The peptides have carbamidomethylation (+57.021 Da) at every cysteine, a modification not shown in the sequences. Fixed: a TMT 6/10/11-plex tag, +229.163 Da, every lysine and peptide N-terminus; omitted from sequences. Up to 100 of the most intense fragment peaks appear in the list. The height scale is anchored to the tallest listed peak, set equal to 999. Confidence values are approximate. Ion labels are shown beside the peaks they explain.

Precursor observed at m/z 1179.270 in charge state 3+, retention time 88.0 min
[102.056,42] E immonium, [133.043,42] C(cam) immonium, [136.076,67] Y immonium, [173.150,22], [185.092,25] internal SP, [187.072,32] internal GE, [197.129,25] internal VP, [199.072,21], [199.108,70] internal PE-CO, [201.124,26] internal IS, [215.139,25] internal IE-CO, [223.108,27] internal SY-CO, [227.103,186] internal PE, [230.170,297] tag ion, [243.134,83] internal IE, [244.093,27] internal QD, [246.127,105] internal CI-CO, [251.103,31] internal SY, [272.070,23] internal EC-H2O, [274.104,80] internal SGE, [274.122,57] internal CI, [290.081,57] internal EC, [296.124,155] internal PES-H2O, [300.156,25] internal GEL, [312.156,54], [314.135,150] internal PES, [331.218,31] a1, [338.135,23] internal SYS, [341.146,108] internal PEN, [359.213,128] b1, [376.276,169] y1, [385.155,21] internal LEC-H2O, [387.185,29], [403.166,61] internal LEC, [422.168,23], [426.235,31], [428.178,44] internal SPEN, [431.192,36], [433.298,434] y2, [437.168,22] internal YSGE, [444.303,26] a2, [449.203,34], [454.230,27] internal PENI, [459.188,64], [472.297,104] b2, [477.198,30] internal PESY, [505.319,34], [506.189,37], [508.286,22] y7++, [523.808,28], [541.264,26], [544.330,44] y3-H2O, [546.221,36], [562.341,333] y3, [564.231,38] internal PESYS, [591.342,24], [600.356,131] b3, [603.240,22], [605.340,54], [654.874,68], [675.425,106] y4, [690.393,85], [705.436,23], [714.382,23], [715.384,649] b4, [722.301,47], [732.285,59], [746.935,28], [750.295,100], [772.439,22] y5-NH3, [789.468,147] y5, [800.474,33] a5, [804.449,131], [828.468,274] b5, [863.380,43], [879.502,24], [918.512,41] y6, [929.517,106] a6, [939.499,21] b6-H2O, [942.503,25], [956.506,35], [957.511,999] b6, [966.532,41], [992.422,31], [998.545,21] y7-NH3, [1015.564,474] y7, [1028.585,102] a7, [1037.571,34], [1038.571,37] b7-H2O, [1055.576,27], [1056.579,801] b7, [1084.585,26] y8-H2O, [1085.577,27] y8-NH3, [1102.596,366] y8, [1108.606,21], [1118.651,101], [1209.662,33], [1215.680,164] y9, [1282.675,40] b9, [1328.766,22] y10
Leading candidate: ELQDIEVPESYSGELECIISPENIEGK (confidence 99%)
Elemental formula: C148[13C]8H249N33[15N]2O55S | Theoretical neutral mass: 3534.7693 Da | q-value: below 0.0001 | Protein match: Titin (Ttn, A2ASS6) | Observed mass: 3534.788 Da

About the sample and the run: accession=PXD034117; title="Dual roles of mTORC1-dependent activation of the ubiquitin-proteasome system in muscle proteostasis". Sample origin: Mus musculus. Conditions of this sample: material: skeletal muscle. The proteins had been digested by trypsin. The instrument used was Q Exactive HF.